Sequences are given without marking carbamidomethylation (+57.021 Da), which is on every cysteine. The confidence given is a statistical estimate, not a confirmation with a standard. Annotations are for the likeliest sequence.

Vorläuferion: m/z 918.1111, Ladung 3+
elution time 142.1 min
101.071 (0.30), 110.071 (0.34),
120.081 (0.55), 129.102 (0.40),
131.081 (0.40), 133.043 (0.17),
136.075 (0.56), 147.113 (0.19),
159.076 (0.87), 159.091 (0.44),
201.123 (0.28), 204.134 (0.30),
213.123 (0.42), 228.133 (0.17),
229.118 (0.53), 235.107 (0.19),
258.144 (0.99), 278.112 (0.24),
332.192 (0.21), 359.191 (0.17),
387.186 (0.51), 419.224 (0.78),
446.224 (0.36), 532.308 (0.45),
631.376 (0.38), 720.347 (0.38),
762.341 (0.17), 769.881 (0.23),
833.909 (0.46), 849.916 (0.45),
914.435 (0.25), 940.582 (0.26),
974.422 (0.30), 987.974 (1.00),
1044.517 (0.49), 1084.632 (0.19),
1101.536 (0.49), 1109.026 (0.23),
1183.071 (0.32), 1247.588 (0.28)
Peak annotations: 101.07 imm Q | 110.07 imm H | 120.08 imm F | 129.10 y1-H2O | 131.08 a2 | 133.04 imm C(cam) | 136.08 imm Y | 147.11 y1 | 159.08 b2 | 201.12 internal IS | 204.13 y2 | 228.13 internal NI | 229.12 internal VE | 258.14 b3 | 278.11 internal YN | 332.19 y3 | 359.19 a4 | 387.19 b4 | 419.22 y4 | 532.31 y5 | 631.38 y6 | 849.92 y16²⁺ | 914.44 y17²⁺ | 940.58 y9 | 987.97 y18²⁺ | 1044.52 y19²⁺ | 1084.63 y11 | 1101.54 y20²⁺ | 1183.07 y21²⁺ | 1247.59 y22²⁺
Top candidate: SAVEYNIFEGMECHGSPLVVISQGK at M+1
Conf.: good
Modified residues: only the fixed ones
Theoretical neutral mass: 2750.3044 Da
Explained intensity: 80%
Bonds covered: 16 of 24
Precursor neutral mass: 2751.311 Da (M+1 peak)

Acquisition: The specimen is from Homo sapiens. The proteins underwent trypsin digestion. MS/MS fragmentation: HCD.